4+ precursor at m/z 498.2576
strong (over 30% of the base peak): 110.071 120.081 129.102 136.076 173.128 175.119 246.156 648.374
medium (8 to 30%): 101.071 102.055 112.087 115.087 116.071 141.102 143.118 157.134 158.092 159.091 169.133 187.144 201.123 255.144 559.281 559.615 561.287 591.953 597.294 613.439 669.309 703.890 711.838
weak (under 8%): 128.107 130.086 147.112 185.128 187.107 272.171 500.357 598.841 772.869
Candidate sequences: {"SLNPRWDGERLYQEAR": "probable, 90%"}
Chemical formula: C86H132N28O27
Calculated mass: 1988.9817 Da
Precursor error: +9.8 ppm
Cleavages seen: 6 of 15
Stretches of unproven order: S1-L2, P4-R5, W6-D7, G8-E14
Annotation: 101.071 = imm. Q; 102.055 = imm. E; 112.087 = imm. R-NH3; 136.076 = imm. Y; 158.092 = y1-NH3; 159.091 = imm. W; 173.128 = a2; 175.119 = y1; 201.123 = b2; 246.156 = y2; 559.281 = y13^3; 559.615 = y13^3 M+1; 561.287 = y9^2; 597.294 = y14^3; 711.838 = y11^2

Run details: The sample material stems from Homo sapiens. Sample conditions: method: Q Exactive, nanoUPLC C18, data-dependent MS/MS; material: archaeological dental calculus; extract: FASP tryptic peptides. Protease for the digest: trypsin. Tandem mass spectra were obtained by HCD.